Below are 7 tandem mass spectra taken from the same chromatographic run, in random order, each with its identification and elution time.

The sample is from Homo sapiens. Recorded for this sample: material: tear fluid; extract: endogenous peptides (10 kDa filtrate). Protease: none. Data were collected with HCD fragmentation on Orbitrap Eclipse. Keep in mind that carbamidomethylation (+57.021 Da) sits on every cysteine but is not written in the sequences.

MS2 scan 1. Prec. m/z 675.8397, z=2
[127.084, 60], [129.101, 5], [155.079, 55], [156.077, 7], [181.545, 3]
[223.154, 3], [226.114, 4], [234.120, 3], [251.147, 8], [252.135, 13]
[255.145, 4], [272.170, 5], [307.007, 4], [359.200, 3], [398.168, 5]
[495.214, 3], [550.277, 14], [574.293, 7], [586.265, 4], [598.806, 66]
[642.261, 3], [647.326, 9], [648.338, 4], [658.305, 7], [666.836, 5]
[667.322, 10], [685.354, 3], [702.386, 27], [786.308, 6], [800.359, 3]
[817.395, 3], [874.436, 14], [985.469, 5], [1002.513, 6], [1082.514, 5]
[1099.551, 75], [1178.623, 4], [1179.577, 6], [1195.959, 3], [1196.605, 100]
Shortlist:
1. GPPPQGDKSQSPR (secure)
Peak assignments:
- b2, 155.079
- b3-H2O, 234.120
- b3, 252.135
- y2-NH3, 255.145
- y2, 272.170
- y3, 359.200
- int(PQGD), 398.168
- y10++, 550.277
- y5, 574.293
- y11++, 598.806
- y12++, 647.326
- p-H2O++, 666.836
- p-NH3++, 667.322
- y6-NH3, 685.354
- y6, 702.386
- y8, 874.436
- y9-NH3, 985.469
- y9, 1002.513
- y10-NH3, 1082.514
- y10, 1099.551
- y11-NH3, 1179.577
- y11, 1196.605
tR = 14.6 min

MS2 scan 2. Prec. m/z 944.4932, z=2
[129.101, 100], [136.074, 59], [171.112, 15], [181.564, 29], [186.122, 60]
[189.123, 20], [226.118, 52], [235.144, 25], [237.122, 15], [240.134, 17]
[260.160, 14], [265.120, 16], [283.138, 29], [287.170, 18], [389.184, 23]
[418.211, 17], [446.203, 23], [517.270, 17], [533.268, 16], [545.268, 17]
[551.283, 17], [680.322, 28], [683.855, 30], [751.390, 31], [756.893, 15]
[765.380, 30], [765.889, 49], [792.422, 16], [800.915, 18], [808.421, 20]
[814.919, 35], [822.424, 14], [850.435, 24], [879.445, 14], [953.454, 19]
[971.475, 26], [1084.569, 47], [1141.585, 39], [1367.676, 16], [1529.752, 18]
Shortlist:
1. GKTTYEKYLGPQYVAGI (secure)
Peak assignments:
- imm. Y, 136.074
- y2-H2O, 171.112
- b2, 186.122
- y2, 189.123
- int(PQ), 226.118
- int(TY-CO), 237.122
- y3, 260.160
- int(TY), 265.120
- int(GPQ), 283.138
- b3, 287.170
- int(GPQY), 446.203
- b5-H2O, 533.268
- b5, 551.283
- b6, 680.322
- b12++, 683.855
- b13++, 765.380
- y14-H2O++, 792.422
- b7, 808.421
- b14++, 814.919
- b15++, 850.435
- b8-H2O, 953.454
- b8, 971.475
- b9, 1084.569
- b10, 1141.585
- b13, 1529.752
tR = 52.8 min

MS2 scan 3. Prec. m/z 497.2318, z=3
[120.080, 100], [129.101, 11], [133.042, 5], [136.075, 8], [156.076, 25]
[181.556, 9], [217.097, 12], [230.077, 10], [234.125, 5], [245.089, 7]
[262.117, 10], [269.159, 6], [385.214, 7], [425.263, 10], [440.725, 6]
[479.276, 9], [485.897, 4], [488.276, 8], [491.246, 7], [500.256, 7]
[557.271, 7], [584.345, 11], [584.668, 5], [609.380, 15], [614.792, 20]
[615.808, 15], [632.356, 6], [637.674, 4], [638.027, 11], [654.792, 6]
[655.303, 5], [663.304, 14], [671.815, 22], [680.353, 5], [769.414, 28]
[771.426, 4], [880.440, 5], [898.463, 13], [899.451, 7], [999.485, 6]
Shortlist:
1. FNDNTECLARLH (secure)
Peak assignments:
- imm. F, 120.080
- imm. C(cam), 133.042
- y1, 156.076
- int(ND), 230.077
- a2, 234.125
- b2-NH3, 245.089
- b2, 262.117
- y2, 269.159
- y6++, 385.214
- y3, 425.263
- y7-H2O++, 440.725
- y4-NH3, 479.276
- y8-H2O++, 491.246
- y8++, 500.256
- y9++, 557.271
- y5, 609.380
- y10++, 614.792
- y11-NH3++, 663.304
- y11++, 671.815
- y6, 769.414
- y7-H2O, 880.440
- y7, 898.463
- y8, 999.485
tR = 39.2 min

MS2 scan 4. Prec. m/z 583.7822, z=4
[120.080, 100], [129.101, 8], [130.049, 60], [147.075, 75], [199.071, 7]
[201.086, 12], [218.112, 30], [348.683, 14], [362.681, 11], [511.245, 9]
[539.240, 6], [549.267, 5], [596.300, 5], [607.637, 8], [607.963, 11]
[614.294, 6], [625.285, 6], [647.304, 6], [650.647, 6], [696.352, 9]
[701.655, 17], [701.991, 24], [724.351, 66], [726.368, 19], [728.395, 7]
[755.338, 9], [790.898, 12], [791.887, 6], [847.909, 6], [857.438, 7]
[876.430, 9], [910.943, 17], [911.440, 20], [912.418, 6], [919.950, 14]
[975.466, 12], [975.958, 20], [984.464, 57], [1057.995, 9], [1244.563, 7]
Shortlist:
1. GKGMHGGVPGGKQFIENGSEFAQ (secure)
Peak assignments:
- imm. F, 120.080
- y1-NH3, 130.049
- y1, 147.075
- y2-NH3, 201.086
- y2, 218.112
- b8++, 362.681
- b5, 511.245
- b13++, 596.300
- b7, 625.285
- a8, 696.352
- b8, 724.351
- b15++, 726.368
- b16++, 790.898
- b17++, 847.909
- b18++, 876.430
- b19-H2O++, 910.943
- y18++, 911.440
- b19++, 919.950
- b20-H2O++, 975.466
- b20-NH3++, 975.958
- b20++, 984.464
- b21++, 1057.995
tR = 41.1 min

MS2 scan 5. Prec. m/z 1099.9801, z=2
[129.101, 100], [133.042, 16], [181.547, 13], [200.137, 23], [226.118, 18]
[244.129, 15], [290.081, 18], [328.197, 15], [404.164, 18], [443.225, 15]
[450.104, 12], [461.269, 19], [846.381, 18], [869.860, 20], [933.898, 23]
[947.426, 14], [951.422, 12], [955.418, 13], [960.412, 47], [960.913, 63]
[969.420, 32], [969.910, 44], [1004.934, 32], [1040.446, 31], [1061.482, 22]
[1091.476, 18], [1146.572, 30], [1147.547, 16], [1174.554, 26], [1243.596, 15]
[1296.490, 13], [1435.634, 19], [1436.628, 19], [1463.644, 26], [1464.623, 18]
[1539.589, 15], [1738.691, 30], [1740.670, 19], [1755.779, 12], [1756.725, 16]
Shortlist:
1. AKQDSCRSQLCECDKAAAT (secure)
Peak assignments:
- imm. C(cam), 133.042
- b2, 200.137
- y3-H2O, 244.129
- int(CE), 290.081
- b3, 328.197
- b4, 443.225
- y5, 461.269
- b7, 846.381
- b14++, 869.860
- b15++, 933.898
- b16-H2O++, 960.412
- b16-NH3++, 960.913
- b16++, 969.420
- b17++, 1004.934
- b18++, 1040.446
- b9, 1061.482
- p-NH3++, 1091.476
- a10, 1146.572
- b10, 1174.554
- a12, 1435.634
- a12 isotope, 1436.628
- b12, 1463.644
- b14, 1738.691
- y15, 1756.725
tR = 22.0 min

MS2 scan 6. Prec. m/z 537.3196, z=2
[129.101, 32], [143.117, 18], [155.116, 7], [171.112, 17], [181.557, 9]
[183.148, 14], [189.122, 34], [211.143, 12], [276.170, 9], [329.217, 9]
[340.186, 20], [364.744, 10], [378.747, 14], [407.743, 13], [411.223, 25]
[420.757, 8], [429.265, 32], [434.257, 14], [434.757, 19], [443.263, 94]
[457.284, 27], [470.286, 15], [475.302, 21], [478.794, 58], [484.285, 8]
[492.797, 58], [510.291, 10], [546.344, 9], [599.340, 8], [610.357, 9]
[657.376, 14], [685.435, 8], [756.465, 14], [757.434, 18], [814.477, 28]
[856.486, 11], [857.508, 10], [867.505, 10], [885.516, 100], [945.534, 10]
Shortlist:
1. KFKAPLEAVA (secure)
Peak assignments:
- y2-H2O, 171.112
- int(PL-CO), 183.148
- y2, 189.122
- int(PL), 211.143
- b2, 276.170
- int(PLE), 340.186
- b7++, 407.743
- int(APLE), 411.223
- b8-H2O++, 434.257
- b8++, 443.263
- b4-H2O, 457.284
- b4, 475.302
- b9++, 492.797
- int(PLEAV), 510.291
- y6, 599.340
- b6, 685.435
- b7, 814.477
- b8-H2O, 867.505
- b8, 885.516
- y9, 945.534
tR = 37.5 min

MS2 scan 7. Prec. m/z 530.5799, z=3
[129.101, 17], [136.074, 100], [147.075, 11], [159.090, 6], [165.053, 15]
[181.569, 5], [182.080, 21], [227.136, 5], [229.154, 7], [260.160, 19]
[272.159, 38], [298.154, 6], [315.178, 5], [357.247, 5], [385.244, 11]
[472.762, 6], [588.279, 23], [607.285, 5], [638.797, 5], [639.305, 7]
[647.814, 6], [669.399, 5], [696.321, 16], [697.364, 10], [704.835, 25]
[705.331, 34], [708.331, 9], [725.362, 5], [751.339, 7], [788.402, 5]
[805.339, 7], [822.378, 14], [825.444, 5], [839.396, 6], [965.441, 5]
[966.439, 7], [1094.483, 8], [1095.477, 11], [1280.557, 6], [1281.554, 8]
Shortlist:
1. KWESGYNTRATNY (secure)
Peak assignments:
- imm. Y, 136.074
- imm. W, 159.090
- y1, 182.080
- b2-NH3, 298.154
- b2, 315.178
- b5, 588.279
- y5-NH3, 607.285
- b11-H2O++, 638.797
- b11-NH3++, 639.305
- b11++, 647.814
- b12-NH3++, 696.321
- b12++, 704.835
- b12++ isotope, 705.331
- y6-NH3, 708.331
- y6, 725.362
- b6, 751.339
- y7-NH3, 822.378
- y7, 839.396
- b8, 966.439
tR = 32.7 min